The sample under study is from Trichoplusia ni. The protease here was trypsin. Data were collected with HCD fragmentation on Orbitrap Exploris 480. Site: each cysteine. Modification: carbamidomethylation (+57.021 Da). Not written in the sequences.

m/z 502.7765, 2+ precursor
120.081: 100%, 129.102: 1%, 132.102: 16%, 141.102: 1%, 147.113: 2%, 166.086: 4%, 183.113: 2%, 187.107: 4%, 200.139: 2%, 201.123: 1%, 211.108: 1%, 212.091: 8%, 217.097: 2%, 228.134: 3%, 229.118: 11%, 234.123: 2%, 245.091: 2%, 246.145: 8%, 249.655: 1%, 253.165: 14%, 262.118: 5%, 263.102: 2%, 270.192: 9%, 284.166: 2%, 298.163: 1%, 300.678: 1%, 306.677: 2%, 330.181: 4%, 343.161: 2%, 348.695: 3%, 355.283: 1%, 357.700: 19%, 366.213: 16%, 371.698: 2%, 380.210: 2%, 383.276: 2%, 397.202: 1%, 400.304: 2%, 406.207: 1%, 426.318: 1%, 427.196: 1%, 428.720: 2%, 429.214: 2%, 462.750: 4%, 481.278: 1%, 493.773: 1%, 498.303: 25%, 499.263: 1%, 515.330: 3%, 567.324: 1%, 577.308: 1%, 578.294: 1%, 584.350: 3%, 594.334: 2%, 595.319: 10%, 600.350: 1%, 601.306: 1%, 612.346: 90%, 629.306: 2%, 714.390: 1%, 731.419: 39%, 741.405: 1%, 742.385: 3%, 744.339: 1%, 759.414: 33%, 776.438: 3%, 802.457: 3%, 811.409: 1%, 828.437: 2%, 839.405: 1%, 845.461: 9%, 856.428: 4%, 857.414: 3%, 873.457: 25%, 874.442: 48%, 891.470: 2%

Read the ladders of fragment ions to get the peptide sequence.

The neutral mass calculated from the precursor m/z 502.7765 and charge 2+ is 1003.538 Da.

The y series goes from the C-terminus, and its starting value is water plus a proton (19.018):
y1 132.102: +113.084 = L/I
y2 246.145: +114.043 = N
y 891.470: +645.325 = a gap that this step does not resolve
Final y -> MH+: 113.08 = L/I

Start at 1.007 (a proton) and follow the b series from the N-terminus:
b2 270.192: +269.185 = a mass that would fit L/I + R
b3 383.276: +113.084 = L/I
b4 498.303: +115.027 = D
b5 612.346: +114.043 = N
b6 759.414: +147.068 = F
b7 873.457: +114.043 = N
Subtract the last b ion from the whole peptide (MH+, less water): 113.08 = L/I

From b 270.192, y 891.470 and the neutral mass: 156.11 = R

Matched to LRLDNFNL, 1003.545 Da calc. These steps cannot tell L from I.

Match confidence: fairly high, 90%
Ion assignments:
y1 132.102
y2 246.145
y7 891.470
b2 270.192
b3 383.276
b4 498.303
b4(2+) 249.655
b5 612.346
b5(2+) 306.677
b6 759.414
b6(2+) 380.210
b7 873.457
y2-H2O 228.134
y2-NH3 229.118
y7-NH3 874.442
b2-NH3 253.165
b4-NH3 481.278
b5-H2O 594.334
b5-NH3 595.319
b5-NH3(2+) 298.163
b6-H2O 741.405
b6-NH3 742.385
b6-NH3(2+) 371.698
b7-NH3 856.428
b7-NH3(2+) 428.720
a3 355.283
a5 584.350
a6 731.419
a7 845.461
parent-H2O(2+) 493.773
internal NF-CO 234.123
internal NF 262.118
internal LDN 343.161
internal RLDN 499.263
F immonium 120.081